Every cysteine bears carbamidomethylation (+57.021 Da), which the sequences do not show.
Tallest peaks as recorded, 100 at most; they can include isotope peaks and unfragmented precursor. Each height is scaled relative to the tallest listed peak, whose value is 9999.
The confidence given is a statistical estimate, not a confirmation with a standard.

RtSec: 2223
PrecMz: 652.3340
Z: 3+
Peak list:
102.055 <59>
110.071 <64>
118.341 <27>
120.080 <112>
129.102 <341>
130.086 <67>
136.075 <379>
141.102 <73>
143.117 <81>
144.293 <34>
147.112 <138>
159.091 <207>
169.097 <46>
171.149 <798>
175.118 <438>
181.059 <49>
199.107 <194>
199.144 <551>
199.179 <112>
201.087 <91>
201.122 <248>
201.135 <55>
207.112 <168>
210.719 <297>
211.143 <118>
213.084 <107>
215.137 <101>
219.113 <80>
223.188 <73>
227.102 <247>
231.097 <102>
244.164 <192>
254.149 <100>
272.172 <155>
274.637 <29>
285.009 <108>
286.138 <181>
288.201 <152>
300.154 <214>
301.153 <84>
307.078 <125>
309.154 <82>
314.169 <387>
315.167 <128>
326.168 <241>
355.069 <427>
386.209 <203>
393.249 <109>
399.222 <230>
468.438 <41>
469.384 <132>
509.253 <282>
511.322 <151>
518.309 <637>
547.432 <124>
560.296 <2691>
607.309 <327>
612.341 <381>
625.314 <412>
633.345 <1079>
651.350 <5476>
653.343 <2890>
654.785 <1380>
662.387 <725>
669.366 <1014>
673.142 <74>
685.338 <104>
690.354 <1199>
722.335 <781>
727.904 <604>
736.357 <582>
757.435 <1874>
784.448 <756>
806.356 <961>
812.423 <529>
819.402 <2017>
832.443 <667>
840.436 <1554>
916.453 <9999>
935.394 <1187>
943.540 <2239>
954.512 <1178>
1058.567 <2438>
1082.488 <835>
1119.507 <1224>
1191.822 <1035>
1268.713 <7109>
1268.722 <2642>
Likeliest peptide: VVVEAANGPTTPEGDMVLR [99%]
Molecular formula: C83H139N23O29S
Monoisotopic mass: 1953.9830 Da
Intensity explained: 26%
Backbone bonds with an ion: 9 of 18
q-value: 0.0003
Source protein: Glutamate dehydrogenase (CHLRE_05g232150v5, A0A2K3DS23)
Location: 344-362
Neutral mass: 1953.980 Da
Stretches of unproven order: V3-T10, M16-V17
Assignments: y8 = 916.453, y7 = 819.402, y6 = 690.354, y5 = 633.345, a2 = 171.149, y4 = 518.309, b2 = 199.144, y1 = 175.118, y9^2 = 509.253, internal-VVEA = 399.222, internal-VEA = 300.154, y2 = 288.201, immonium E = 102.055

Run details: The specimen is from Chlamydomonas reinhardtii. Sample details: material: cells, membrane-enriched pellet; treatment: UV-B; time: 16 h; medium: High Salt Medium. Digested with trypsin. Spectra were acquired on Q Exactive HF.